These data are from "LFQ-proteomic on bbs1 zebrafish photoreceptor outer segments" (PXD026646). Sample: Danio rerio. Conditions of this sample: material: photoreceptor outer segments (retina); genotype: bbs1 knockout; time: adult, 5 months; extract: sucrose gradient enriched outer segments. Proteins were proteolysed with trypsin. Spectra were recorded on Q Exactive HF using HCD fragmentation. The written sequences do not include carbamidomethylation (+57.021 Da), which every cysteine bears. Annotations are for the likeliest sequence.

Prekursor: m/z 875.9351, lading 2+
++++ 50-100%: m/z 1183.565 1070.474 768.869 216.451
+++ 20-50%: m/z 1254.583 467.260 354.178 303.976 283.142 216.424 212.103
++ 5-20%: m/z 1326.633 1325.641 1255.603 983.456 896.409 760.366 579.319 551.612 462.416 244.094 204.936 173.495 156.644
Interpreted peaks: PN internal (212.103), PNA internal (283.142), PNAA internal (354.178), PNAAI internal (467.260), y4 (579.319), y14-NH3²⁺ (760.366), y14²⁺ (768.869), y7 (896.409), y8 (983.456), y9 (1070.474), y10 (1183.565), y11 (1254.583), y12 (1325.641), y12 13C (1326.633)
Suggested sequence: LTPNAAISSDSDIQYR, 99%
PTMs: none; Molecular formula: C74H119N21O28; Calculated mass: 1749.8533 Da; Precursor mass error: +1.3 ppm; Matched intensity: 66%; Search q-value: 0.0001; Taxon: Danio rerio